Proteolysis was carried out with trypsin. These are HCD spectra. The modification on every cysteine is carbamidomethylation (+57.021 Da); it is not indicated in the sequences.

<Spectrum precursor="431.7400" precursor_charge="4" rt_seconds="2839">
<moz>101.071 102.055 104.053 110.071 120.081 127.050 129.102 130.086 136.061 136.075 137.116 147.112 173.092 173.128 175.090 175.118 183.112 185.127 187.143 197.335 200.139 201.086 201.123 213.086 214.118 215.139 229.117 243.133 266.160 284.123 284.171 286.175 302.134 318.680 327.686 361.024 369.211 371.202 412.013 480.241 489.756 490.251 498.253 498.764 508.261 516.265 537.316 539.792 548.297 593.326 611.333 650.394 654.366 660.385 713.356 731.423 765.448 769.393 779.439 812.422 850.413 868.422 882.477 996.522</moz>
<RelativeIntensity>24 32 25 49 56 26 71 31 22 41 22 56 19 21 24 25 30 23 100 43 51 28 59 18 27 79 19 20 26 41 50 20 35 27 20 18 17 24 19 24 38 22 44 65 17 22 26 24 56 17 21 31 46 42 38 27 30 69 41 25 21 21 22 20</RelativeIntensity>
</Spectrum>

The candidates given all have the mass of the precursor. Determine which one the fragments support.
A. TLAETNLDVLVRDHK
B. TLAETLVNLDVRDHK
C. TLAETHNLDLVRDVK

B (TLAETLVNLDVRDHK).

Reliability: 90%
Identified fragments:
m/z 102.055: imm(E)
m/z 110.071: imm(H)
m/z 129.102: y_1-H2O
m/z 130.086: y_1-NH3
m/z 147.112: y_1
m/z 173.092: internal AE-CO
m/z 185.127: internal LA
m/z 187.143: a_2
m/z 201.086: internal AE
m/z 201.123: internal LD-CO
m/z 214.118: internal VN
m/z 215.139: b_2
m/z 229.117: internal LD
m/z 266.160: y_2-H2O
m/z 284.123: internal AET-H2O
m/z 284.171: y_2
m/z 286.175: b_3
m/z 302.134: internal AET
m/z 318.680: y_5-H2O^2
m/z 327.686: y_5^2
m/z 371.202: internal DVR
m/z 489.756: y_8-H2O^2
m/z 490.251: y_8-NH3^2
m/z 498.253: b_5-H2O
m/z 498.764: y_8^2
m/z 508.261: internal VRDH
m/z 516.265: b_5
m/z 548.297: y_9^2
m/z 611.333: b_6-H2O
m/z 654.366: y_5
m/z 769.393: y_6
m/z 882.477: y_7
m/z 996.522: y_8